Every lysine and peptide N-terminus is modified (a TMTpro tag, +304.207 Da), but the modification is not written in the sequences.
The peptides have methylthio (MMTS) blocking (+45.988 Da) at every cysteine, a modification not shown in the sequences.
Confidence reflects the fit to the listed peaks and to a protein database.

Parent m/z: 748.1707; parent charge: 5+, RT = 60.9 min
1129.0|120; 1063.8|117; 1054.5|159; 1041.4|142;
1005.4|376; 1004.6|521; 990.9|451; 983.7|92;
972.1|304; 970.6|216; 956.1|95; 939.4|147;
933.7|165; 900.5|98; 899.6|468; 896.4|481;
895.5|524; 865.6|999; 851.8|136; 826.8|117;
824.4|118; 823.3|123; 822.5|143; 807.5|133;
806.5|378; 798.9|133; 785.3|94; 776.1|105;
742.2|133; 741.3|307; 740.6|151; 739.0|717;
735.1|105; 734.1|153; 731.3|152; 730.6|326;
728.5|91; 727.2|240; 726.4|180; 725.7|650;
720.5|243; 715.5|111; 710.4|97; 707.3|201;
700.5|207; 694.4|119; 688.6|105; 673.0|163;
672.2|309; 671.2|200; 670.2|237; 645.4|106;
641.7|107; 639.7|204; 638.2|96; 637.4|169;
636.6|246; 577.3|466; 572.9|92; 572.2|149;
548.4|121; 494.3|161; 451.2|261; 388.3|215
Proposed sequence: EFGSVDDENKPIWMHAEEREECK 99%
Formula: C143[13C]21H253N35[15N]6O51S3
Calculated monoisotopic mass: 3735.8153 Da
Mass error: +0.5 ppm
Protein's organism: Homo sapiens
Neutral mass: 3735.817 Da
Fragment assignments:
451.2  y1 +K
899.6  y11^2
956.1  y12^2 +I
1004.6  y13^2 +P
895.5  y16^3 +ENK
972.1  y18^3 +DD
939.4  b6
1054.5  b7 +D
970.6  b12^2
1063.8  b13^2 +W
707.3  b4-H2O
806.5  y10^2 or b5-H2O
865.6  b10^2 or b17^3

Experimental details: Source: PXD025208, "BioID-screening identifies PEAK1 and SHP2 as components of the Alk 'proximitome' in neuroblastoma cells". Material from Homo sapiens was analysed. Recorded for this sample: strain: neuroblastoma cell line expressing inducible ALK-BirA*; material: cells; extract: streptavidin pull-down of biotinylated proteins. Proteolytic enzyme: trypsin. Instrument = Orbitrap Fusion Lumos; fragmentation = CID. Fragment m/z values are accurate only to about 0.5.